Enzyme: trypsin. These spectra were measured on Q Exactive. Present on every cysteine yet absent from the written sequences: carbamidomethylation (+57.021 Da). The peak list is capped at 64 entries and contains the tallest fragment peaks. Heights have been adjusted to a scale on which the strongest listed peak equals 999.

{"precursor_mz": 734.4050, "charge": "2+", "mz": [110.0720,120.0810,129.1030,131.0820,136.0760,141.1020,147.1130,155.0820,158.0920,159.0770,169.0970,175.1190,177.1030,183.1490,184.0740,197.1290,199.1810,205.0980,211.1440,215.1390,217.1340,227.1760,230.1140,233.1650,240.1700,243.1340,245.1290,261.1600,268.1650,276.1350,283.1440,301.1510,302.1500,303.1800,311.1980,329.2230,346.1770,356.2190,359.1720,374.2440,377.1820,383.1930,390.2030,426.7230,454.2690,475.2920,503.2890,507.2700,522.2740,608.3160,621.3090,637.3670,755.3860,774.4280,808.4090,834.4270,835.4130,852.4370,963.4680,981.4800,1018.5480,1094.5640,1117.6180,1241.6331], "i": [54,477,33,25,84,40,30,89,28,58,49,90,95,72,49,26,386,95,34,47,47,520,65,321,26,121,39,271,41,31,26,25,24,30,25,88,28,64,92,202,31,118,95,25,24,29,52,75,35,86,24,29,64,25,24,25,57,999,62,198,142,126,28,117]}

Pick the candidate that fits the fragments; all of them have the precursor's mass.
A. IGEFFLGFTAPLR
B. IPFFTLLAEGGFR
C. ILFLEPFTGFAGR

C
Matching b and y ions: 1 for A, 2 for B and 12 for C.

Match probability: 99%
Marked peaks:
imm F: 120.0810
TG-CO internal: 131.0820
y1-NH3+: 158.0920
TG internal: 159.0770
y1+: 175.1190
GF-CO internal: 177.1030
a2+: 199.1810
GF internal: 205.0980
LE-CO internal: 215.1390
PF-CO internal: 217.1340
b2+: 227.1760
LF-CO internal: 233.1650
LE internal: 243.1340
PF internal: 245.1290
LF internal: 261.1600
GFA internal: 276.1350
y3+: 303.1800
PFT internal: 346.1770
b3+: 374.2440
TGFA internal: 377.1820
FLE internal: 390.2030
y8++: 426.7230
LFLE internal: 503.2890
y5+: 507.2700
y6+: 608.3160
y7+: 755.3860
y8-H2O+: 834.4270
y8-NH3+: 835.4130
y8+: 852.4370
y9-H2O+: 963.4680
y9+: 981.4800
y10+: 1094.5640
y11+: 1241.6331